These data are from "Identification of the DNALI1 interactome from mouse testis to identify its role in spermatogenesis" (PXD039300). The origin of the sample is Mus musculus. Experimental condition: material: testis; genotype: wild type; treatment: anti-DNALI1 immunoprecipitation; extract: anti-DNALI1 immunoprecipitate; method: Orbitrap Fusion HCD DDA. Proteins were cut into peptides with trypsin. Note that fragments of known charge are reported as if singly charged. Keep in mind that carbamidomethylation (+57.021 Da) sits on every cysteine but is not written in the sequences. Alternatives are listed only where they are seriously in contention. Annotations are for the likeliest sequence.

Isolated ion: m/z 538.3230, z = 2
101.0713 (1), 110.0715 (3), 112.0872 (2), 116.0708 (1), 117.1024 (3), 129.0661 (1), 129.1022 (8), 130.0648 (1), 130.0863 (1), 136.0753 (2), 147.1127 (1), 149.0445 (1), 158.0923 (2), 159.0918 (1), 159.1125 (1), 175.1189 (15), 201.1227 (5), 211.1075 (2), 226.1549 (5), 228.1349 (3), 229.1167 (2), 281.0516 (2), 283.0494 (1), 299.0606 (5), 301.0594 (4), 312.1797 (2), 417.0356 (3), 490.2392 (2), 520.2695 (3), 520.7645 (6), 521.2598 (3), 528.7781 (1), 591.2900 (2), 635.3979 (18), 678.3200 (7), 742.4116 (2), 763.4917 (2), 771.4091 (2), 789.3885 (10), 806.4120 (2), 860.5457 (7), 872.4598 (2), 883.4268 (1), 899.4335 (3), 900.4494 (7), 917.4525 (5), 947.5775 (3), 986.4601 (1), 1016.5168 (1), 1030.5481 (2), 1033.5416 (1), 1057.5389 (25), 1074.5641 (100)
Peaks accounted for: y1 +R at 175.1189, y2 +H at 312.1797, y5 +PLI at 635.3979, y6 +K at 763.4917, y7 +P at 860.5457, y8 +S at 947.5775, b2 +GA at 129.0661, y1-NH3 at 158.0923, a2 at 101.0713, imm. H at 110.0715, imm. R-NH3 at 112.0872
Candidate sequences:
1. GASPKPLIHR: near certain, 99%
Theoretical neutral mass: 1074.6298 Da
Backbone bonds with an ion: 6 of 9
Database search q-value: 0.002
Measured neutral mass: 1074.631 Da
Peptide ends: one end was not made by the enzyme
Order taken from the database: G1-A2, P6-I8